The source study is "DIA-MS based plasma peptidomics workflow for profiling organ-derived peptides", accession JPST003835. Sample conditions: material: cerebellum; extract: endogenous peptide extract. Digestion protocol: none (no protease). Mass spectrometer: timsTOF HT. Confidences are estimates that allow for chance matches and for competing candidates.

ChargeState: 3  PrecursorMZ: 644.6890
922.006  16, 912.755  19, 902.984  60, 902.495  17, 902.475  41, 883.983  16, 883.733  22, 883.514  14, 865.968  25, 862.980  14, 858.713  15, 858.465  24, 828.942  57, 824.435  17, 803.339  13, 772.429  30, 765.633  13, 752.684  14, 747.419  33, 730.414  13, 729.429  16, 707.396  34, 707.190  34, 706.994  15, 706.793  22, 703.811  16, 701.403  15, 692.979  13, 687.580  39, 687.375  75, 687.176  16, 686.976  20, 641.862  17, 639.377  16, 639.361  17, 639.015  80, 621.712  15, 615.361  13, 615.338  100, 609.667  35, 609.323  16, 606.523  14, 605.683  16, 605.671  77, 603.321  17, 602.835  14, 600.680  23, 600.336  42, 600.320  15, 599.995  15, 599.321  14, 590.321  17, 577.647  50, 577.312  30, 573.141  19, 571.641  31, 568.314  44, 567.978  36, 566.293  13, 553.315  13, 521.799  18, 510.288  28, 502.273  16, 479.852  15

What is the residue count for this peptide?
Peptide length = 16 residues.

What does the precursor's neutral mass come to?
1931.045 Da, found by subtracting 1.00728 from the m/z and multiplying the difference by 3.

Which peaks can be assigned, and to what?
y5: 600.320
y13 2+: 747.419
y14 2+: 828.942
y15 2+: 902.475
b8 2+: 510.288
b10 2+: 602.835
b13 2+: 772.429
b15 2+: 922.006
b7-H2O: 902.495
parent-NH3 3+: 639.015
y15 2+ 13C: 902.984

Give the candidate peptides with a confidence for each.
KFYVREPVNAKPNWLA (0.99)

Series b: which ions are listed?
b8, b10, b13 and b15.

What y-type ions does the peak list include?
y5, y13, y14 and y15.